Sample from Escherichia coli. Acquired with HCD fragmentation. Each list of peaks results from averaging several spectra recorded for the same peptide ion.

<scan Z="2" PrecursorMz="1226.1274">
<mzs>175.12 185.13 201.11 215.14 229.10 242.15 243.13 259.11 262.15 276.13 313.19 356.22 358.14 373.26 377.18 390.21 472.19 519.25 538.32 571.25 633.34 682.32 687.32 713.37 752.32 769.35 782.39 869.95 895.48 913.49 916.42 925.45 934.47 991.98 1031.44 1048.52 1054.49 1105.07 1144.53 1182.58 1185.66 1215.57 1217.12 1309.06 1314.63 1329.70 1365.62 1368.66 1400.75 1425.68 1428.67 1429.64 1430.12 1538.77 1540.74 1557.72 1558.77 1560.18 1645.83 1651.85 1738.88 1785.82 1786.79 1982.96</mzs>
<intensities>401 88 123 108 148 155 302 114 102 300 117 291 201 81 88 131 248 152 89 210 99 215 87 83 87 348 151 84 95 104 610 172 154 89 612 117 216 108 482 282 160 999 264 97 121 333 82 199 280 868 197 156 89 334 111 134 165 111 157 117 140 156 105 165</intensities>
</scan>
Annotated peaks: 175.12 is y1+; 215.14 is a2+; 243.13 is b2+; 356.22 is b3+; 373.26 is y3+; 633.34 is y5+; 713.37 is b6+; 782.39 is b7-H2O+; 869.95 is y14++; 895.48 is b8-H2O+; 913.49 is b8+; 925.45 is y7+; 934.47 is y15++; 991.98 is y16++; 1048.52 is y17++; 1054.49 is y8+; 1105.07 is y18++; 1182.58 is y9+; 1217.12 is precursor-H2O++; 1368.66 is y10+; 1425.68 is y11+; 1538.77 is y12+; 1651.85 is y13+; 1738.88 is y14+; 1982.96 is y16+
Top hit: ELLIDESLIGWKEYEMEVVR (confidence 99%)
Mods: none; Chemical formula: C111H175N25O35S; Theoretical neutral mass: 2450.2403 Da; Organism: Escherichia coli